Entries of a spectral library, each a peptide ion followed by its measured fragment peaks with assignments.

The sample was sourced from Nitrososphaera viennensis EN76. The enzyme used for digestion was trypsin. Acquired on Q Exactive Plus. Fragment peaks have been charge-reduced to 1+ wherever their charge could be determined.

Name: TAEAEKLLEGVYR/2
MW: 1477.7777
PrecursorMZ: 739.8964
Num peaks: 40
102.055 4 Imm-E
129.066 3
129.102 45
143.118 25
145.097 35 a2
147.113 4
171.113 15
173.092 53 b2
173.129 5
175.119 18 y1
183.076 3 internal-AE-H2O
185.164 4
201.088 17 internal-AE
240.099 3
240.134 14
272.123 4 internal-AEA
288.202 4
302.134 43 b3
338.181 5 y2
355.161 4 b4-H2O
373.170 19 b4
458.190 4
494.273 27 y4
502.214 12 b5
589.327 6 y10 2+
623.314 33 y5
630.304 3 b6
653.850 9 y11 2+
689.371 13 y12 2+
736.400 59 y6
743.390 17 b7
849.482 73 y7
850.473 9
856.479 4 b8
977.575 46 y8
1064.524 3
1106.614 32 y9
1177.657 17 y10
1306.685 15 y11
1478.785 100 p
Certainty: very strong, 99%

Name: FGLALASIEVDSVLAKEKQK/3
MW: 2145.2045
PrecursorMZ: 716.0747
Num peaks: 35
157.097 9
173.129 14 internal-SI-CO
185.128 21 internal-LA
189.833 8
201.123 13 internal-SI
205.098 97 b2
218.714 8
229.118 13 internal-EV
233.163 10
242.150 20 internal-GLA
273.160 12
279.132 10
318.181 80 b3
337.111 9
344.194 12
361.223 8 a4
389.217 23 b4
403.268 10 y3
474.307 16
660.407 10 y5
673.391 19
744.415 10
787.448 19 y14 2+
787.941 21
788.428 24
844.527 11 y7
915.024 21 y17 2+
1030.619 14 y9
1145.664 24 y10
1244.726 20 y11
1373.770 23 y12
1644.917 100 y15
1752.396 11
1757.984 61 y16
1907.358 12
Certainty: very strong, 99%

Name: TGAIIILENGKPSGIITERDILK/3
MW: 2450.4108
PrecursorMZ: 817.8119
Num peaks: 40
185.092 6 internal-PS
186.123 5 internal-GK
199.180 8 internal-II-CO
227.175 11 internal-II
230.113 78 b3
283.140 8
298.175 6
300.167 6 internal-NGK
315.202 36 a4
325.186 5 b4-H2O
343.197 65 b4
373.280 4 y3
394.170 4
411.260 4
428.287 14 a5
438.271 7 b5-H2O
456.282 39 b5
569.366 15 b6
874.497 8 y7
987.584 7 y8
1323.755 4 y12-H2O
1341.775 83 y12
1343.768 6
1526.892 11 y14
1623.879 8
1640.931 19 y15
1736.952 6
1751.966 13 y16-H2O
1769.974 36 y16
1850.031 6
1866.038 8 y17-NH3
1883.061 72 y17
1979.118 8 y18-NH3
1996.144 100 y18
2023.140 17
2091.221 5 y19-H2O
2093.191 5
2109.227 79 y19
2222.308 12 y20
2451.399 11
Certainty: very strong, 99%

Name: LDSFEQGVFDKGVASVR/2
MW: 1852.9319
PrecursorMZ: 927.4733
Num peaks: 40
129.102 4
175.119 18 y1
207.112 9 internal-SF-CO
223.417 2
229.119 5 b2
235.108 4 internal-SF
240.098 3 internal-EQ-H2O
257.160 2 y2-NH3
258.110 2 internal-EQ
274.187 12 y2
277.118 3 internal-FE
289.010 2
298.140 7 b3-H2O
316.151 18 b3
361.221 5 y3
389.213 2
417.214 7
432.256 13 y4
435.223 3
588.346 22 y6
623.333 2 y12-NH3 2+
631.848 5 y12 2+
716.439 30 y7
720.328 2 b6
777.344 6 b7
831.465 16 y8
871.435 3
876.409 3 b8
895.462 2
978.536 52 y9
1077.606 12 y10
1134.629 62 y11
1136.622 3
1245.663 15 y12-NH3
1262.685 20 y12
1391.728 3 y13
1580.710 3
1625.829 18 y15
1836.901 5
1853.937 100 p
Certainty: very strong, 99%